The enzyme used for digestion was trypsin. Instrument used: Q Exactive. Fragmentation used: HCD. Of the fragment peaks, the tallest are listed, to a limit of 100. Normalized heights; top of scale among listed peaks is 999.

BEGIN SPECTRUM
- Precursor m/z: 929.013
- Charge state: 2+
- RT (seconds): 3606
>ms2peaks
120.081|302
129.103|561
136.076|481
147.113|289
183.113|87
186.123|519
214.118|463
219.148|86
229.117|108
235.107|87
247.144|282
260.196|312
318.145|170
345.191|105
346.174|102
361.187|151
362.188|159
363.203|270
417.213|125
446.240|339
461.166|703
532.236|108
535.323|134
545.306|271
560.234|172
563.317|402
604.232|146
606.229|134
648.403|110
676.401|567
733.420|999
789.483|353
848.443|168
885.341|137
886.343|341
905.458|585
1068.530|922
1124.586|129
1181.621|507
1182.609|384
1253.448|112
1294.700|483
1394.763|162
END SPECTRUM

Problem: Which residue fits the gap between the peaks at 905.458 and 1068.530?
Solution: Observed 163.072, residue mass 163.063, matched to tyrosine (Y).

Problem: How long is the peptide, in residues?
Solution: The peptide is 17 residues long.

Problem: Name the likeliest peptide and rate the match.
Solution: KAYTVLLYGN(+0.98)GPGYVLK
Assignment confidence: 99%

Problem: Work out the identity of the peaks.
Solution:
129.103	y1-H2O
136.076	Y immonium
147.113	y1
183.113	b2-NH3
235.107	internal-AY
260.196	y2
318.145	internal-PGY
345.191	b3-H2O
346.174	b3-NH3
363.203	b3
417.213	internal-PGYV
446.240	b4-H2O
535.323	a5
545.306	b5-H2O
563.317	b5
648.403	a6
676.401	b6
733.420	y7
789.483	b7
848.443	y8
905.458	y9
1068.530	y10
1124.586	b10
1181.621	b11
1294.700	y12